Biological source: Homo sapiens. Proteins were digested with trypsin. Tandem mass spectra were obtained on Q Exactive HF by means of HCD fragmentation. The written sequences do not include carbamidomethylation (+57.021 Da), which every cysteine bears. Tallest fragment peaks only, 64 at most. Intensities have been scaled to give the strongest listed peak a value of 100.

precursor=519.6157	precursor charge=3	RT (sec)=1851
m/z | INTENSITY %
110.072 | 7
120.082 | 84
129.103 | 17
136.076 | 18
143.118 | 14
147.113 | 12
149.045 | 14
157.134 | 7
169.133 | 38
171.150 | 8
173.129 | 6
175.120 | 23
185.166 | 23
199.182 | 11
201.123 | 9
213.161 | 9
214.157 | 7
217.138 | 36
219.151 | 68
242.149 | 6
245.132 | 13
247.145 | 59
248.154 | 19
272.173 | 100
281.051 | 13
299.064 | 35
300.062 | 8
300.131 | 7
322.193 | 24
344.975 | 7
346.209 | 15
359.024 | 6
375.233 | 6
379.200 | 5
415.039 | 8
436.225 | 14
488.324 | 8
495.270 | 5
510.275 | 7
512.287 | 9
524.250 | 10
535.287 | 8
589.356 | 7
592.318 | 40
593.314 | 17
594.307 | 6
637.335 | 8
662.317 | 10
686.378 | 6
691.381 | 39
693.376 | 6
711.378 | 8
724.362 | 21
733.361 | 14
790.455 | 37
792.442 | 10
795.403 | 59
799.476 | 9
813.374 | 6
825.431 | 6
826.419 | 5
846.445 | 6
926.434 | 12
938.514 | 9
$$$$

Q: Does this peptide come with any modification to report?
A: No.

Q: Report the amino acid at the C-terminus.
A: Arginine, written R.

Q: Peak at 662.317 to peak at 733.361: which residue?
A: The peaks are 71.044 apart, matching alanine (A) with residue mass 71.037.

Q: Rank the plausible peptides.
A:
#1 IVGGNAAQLAQFDPR	99%

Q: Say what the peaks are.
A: [(120.08, "imm. F"), (175.12, "y1"), (185.17, "a2"), (213.16, "b2"), (272.17, "y2"), (300.13, "internal GGNA"), (512.29, "b6"), (662.32, "y5"), (693.38, "b8-H2O"), (711.38, "b8"), (733.36, "y6"), (846.45, "y7")]
Probable second peptide in the scan: VFVVGVGMTK (2+, m/z 518.80): y1 147.11, b2 247.15, y3 379.20, y4 436.23, y6 592.32, y7 691.38, y8 790.46